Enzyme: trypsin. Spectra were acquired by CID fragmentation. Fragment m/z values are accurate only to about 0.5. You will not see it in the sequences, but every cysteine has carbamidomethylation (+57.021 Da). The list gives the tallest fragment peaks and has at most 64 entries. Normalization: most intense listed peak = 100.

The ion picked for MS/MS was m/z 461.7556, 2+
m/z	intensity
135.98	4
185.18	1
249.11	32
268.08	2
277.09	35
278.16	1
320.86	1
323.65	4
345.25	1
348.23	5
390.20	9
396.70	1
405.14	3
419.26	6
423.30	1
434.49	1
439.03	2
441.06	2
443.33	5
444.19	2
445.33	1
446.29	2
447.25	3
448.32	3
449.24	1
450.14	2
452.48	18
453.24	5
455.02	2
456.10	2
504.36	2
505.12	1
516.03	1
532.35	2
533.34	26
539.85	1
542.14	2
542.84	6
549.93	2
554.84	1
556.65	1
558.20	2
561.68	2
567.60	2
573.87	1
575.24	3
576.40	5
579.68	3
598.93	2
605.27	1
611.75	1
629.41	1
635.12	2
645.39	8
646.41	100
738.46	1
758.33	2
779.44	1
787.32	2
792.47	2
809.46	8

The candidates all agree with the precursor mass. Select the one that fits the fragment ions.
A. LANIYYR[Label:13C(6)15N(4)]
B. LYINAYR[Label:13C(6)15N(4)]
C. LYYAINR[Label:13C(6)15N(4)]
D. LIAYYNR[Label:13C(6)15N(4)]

LYINAYR[Label:13C(6)15N(4)], candidate B.

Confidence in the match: confident, 99%
Fragment annotation: 135.98 -> immonium Y | 249.11 -> a2 | 277.09 -> b2 | 323.65 -> y5^2 | 348.23 -> y2 | 390.20 -> b3 | 419.26 -> y3 | 452.48 -> precursor-H2O^2 | 504.36 -> b4 | 533.34 -> y4 | 575.24 -> b5 | 646.41 -> y5 | 792.47 -> y6-NH3 | 809.46 -> y6